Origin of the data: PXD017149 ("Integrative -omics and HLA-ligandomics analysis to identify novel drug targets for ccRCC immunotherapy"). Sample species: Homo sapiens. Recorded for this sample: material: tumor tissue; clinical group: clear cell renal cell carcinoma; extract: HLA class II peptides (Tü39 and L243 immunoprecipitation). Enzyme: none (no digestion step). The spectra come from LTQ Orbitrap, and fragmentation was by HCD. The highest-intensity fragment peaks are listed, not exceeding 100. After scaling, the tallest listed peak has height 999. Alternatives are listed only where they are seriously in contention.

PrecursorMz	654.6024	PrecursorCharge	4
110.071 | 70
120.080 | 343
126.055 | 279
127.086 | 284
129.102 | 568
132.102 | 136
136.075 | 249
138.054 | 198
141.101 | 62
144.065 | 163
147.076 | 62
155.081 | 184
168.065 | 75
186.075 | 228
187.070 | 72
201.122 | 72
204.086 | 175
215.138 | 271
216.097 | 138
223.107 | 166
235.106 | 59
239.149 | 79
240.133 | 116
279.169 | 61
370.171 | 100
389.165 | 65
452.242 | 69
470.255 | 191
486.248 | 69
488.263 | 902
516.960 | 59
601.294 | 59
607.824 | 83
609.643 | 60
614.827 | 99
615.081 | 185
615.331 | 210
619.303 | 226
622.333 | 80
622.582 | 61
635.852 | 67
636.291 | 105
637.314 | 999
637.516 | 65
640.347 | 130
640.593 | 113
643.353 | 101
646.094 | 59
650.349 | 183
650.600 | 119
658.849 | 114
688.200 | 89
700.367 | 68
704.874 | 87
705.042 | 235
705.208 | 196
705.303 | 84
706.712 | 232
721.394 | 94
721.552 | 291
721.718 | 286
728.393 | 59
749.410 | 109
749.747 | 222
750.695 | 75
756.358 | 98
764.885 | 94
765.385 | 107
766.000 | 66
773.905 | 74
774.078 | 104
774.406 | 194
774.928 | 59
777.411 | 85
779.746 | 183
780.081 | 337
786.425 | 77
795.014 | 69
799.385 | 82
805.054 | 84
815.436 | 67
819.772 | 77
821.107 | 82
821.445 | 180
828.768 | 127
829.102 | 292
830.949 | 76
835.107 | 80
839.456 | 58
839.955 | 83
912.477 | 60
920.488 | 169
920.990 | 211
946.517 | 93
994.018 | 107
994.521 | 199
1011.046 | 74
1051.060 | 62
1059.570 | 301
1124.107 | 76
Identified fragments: immonium F 120.080; a2 127.086; y1 132.102; b2 155.081; y2 279.169; b4 370.171; y12^3 516.960; y5-H2O 601.294; y5 619.303; y10^2 640.347; prec-NH3^4 650.349; prec-NH3^4 M+1 650.600; y17^3 706.712; y18^3 749.410; y18^3 M+1 749.747; y12^2 774.928; b20^3 779.746; b20^3 M+1 780.081; y20^3 821.107; y20^3 M+1 821.445; b21^3 828.768; b21^3 M+1 829.102; y13-NH3^2 830.949; y13^2 839.456; y13^2 M+1 839.955; b9-H2O 920.488; y15^2 946.517; y16^2 1011.046; y17-NH3^2 1051.060; y17^2 1059.570
Top candidate: GPSQKPETIELRTFQRKPQDFL
ID confidence: firm
Share of listed intensity explained: 31%
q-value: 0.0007
Source protein: Thrombospondin-4 (THBS4, P35443)
Residues the ladder does not order: G1-P2, S3-Q4, T8-I9, L11-R12, T13-K17, P18-D20